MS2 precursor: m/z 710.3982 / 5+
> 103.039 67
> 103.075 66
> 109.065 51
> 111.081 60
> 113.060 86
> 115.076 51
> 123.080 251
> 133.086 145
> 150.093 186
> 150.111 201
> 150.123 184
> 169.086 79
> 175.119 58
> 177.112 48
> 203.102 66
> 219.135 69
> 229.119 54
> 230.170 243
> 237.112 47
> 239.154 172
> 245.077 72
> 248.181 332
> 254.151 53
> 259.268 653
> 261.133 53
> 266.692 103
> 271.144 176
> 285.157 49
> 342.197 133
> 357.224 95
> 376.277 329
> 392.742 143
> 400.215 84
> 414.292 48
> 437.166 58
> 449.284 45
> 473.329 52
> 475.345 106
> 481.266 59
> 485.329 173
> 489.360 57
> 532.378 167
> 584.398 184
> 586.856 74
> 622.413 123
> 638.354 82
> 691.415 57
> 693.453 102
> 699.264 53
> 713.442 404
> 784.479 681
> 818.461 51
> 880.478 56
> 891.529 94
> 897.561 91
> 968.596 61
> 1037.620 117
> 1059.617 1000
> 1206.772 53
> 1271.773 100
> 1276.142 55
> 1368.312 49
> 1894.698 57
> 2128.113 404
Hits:
* (tmt)-IAAVEAIASLVSEDELSADYVIPAPFDK(tmt)R (90%)
PTMs: a TMT 6/10/11-plex tag on the N-terminus and a TMT 6/10/11-plex tag on K28 | Elemental formula: C155[13C]8H261N35[15N]2O50 | Calculated mass: 3546.9227 Da | Explained intensity: 40% | Cleavages seen: 13 of 28 | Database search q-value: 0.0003 | Organism: Bacillus subtilis | Order not fixed by the main ion series: I1-A2, S9-Y20, P23-A24, P25-D27
Peak labels: 175.119 [y1]; 230.170 [tag ion]; 266.692 [y2^2]; 414.292 [b2]; 437.166 [SADY internal]; 485.329 [b3]; 532.378 [y2]; 584.398 [b4]; 586.856 [y8^2]; 713.442 [b5]; 784.479 [b6]; 891.529 [y5]; 897.561 [b7]; 968.596 [b8]; 1037.620 [b9-H2O]; 1059.617 [y7]; 1271.773 [y9]

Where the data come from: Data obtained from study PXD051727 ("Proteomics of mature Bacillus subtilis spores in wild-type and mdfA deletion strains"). Taxon: Bacillus subtilis PY79. enzyme=trypsin. The spectra were recorded on Orbitrap Fusion.